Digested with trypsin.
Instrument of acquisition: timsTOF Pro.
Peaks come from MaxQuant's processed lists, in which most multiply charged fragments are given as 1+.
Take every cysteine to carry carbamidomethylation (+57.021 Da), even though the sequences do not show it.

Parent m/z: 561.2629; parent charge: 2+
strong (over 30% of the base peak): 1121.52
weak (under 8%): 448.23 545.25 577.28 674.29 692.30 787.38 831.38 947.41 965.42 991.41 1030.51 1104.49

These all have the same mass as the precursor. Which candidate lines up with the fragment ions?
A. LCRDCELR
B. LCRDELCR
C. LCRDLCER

Final answer: B, LCRDELCR. Matching the b and y ions to the spectrum gives 4 for A, 7 for B and 4 for C.

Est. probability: 0.99
Annotated peaks:
448.23,y3
545.25,b4
577.28,y4
674.29,b5
692.30,y5
787.38,b6
831.38,y6-NH3
947.41,b7
991.41,y7-NH3
1121.52,parent